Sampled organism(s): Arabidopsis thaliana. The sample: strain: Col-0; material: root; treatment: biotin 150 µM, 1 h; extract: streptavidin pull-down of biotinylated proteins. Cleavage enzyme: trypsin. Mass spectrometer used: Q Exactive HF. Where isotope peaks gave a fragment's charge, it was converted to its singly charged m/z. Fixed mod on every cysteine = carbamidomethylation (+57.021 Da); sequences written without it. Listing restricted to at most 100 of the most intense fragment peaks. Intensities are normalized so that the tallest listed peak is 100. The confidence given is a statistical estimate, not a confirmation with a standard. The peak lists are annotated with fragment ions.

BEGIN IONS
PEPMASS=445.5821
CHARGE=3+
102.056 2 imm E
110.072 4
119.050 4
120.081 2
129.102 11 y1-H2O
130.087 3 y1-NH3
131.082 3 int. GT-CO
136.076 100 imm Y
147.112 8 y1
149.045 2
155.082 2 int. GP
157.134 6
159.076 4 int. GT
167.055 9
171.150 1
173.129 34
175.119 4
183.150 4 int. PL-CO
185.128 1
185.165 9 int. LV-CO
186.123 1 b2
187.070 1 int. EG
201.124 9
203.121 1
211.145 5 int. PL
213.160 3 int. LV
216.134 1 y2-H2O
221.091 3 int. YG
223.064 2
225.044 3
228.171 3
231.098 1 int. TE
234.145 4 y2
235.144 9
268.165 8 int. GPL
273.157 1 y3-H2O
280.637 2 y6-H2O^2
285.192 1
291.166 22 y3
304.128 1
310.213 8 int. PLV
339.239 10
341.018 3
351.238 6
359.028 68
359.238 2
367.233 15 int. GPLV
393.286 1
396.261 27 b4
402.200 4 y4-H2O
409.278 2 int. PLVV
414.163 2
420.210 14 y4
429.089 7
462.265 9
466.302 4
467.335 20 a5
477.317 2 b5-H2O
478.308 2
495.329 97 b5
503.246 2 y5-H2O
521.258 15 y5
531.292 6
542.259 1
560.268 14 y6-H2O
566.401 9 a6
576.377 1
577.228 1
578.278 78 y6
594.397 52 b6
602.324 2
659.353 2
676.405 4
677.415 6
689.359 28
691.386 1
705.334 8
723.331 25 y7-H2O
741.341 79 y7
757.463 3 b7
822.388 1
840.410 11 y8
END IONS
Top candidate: KGPLVVYGTEGSK - 0.99
PTMs: none
Elemental formula: C60H99N15O19
Intensity explained: 71%
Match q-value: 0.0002